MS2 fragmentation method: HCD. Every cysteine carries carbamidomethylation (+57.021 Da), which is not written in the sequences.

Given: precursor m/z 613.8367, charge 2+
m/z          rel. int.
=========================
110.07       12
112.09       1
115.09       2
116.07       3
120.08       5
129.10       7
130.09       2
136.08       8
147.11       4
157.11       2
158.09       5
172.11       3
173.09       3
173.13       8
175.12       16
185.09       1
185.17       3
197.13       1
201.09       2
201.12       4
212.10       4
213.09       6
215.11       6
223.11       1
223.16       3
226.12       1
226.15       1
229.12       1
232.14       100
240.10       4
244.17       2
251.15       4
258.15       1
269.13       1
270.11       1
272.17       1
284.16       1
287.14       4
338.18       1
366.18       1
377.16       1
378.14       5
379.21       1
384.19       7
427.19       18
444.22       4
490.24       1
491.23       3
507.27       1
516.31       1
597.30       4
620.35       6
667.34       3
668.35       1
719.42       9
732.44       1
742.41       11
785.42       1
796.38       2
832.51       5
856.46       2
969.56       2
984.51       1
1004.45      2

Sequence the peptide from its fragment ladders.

Precursor m/z 613.8367 at 2+ works out to 1225.659 Da neutral mass.

With water plus a proton (19.018) as the starting point, the y ladder from the C-terminus reads:
y1 175.12: +156.10 = R
y2 232.14: +57.02 = G
y3 379.21: +147.07 = F
y4 507.27: +128.06 = Q
y5 620.35: +113.08 = L/I
y6 719.42: +99.07 = V
y7 832.51: +113.09 = L/I
y8 969.56: +137.05 = H
Going from the last y ion to the whole peptide (MH+): 257.11 = a gap that fits A + W, or E + Q (order open)

Combined: {257.11}HLVLQFGR. These steps give only the mass of each gap. I and L are not distinguished.

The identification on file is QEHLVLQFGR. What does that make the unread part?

Gap 257.11 -> QE (257.101)
The whole peptide comes to 1225.657 Da, against 1225.659 measured.

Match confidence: confident
Peak assignments:
mz,ion
232.14,y2+
175.12,y1+
110.07,immonium H
719.42,y6+
620.35,y5+
215.11,y2-NH3+
832.51,y7+
158.09,y1-NH3+
378.14,b3-NH3+
120.08,immonium F
251.15,HL internal
240.10,b2-H2O+
491.23,b4-NH3+
223.16,HL-CO internal
157.11,y1-H2O+
969.56,y8+
490.24,b4-H2O+
379.21,y3+
507.27,y4+
377.16,b3-H2O+
112.09,immonium R-NH3